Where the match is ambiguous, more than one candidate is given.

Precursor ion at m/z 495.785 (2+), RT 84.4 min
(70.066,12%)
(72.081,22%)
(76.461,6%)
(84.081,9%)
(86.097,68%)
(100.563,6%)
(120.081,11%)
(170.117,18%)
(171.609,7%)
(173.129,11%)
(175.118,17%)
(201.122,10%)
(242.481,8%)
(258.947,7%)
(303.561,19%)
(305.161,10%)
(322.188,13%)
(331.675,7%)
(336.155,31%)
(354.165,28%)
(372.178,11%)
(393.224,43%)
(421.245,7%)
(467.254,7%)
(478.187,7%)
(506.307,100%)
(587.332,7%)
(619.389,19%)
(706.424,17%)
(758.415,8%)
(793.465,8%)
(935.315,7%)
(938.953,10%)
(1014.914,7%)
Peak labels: 175.118 y1 +R, 322.188 y2 +F, 393.224 y3 +A, 506.307 y4 +L, 619.389 y5 +L, 372.178 b3 +LEE, 305.161 y2-17, 354.165 b3-18, 467.254 b4-18, 86.097 imm. L/I, 120.081 imm. F
Best match: LEELLAFR (good, 95%)
Modifications: none | Chemical formula: C46H75N11O13 | Calculated monoisotopic mass: 989.5546 Da | Organism: Bos taurus | Measured neutral mass: 989.555 Da | Termini: one end was not made by the enzyme | Stretches of unproven order: L1-E3

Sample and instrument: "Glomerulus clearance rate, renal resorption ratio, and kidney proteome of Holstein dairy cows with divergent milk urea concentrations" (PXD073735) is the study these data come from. The sample comes from Bos taurus. Peptides were produced with trypsin as the protease. Source instrument: Q Exactive HF.